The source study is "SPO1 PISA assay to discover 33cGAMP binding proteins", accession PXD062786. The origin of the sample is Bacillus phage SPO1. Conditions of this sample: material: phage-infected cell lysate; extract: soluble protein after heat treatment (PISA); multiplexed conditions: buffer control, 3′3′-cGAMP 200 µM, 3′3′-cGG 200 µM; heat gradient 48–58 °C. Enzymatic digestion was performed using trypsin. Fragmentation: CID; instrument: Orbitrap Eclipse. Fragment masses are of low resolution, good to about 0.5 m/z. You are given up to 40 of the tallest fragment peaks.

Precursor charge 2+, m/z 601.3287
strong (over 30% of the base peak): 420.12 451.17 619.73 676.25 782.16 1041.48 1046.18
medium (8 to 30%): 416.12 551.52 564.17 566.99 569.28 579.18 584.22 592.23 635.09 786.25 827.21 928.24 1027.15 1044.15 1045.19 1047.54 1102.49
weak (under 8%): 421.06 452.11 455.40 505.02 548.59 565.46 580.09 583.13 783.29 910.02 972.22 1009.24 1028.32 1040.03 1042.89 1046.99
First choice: (tmtpro)-DFPYTVR
Assignment confidence: 95%
Calculated mass: 1200.6464 Da
Bond coverage: 4 of 6
Neutral mass: 1200.643 Da
Peak annotations:
* 420.12 = b1
* 421.06 = b1 M+1
* 566.99 = b2
* 592.23 = precursor-H2O 2+
* 635.09 = y5
* 782.16 = y6
* 783.29 = y6 M+1
* 827.21 = b4
* 928.24 = b5
* 1009.24 = b6-H2O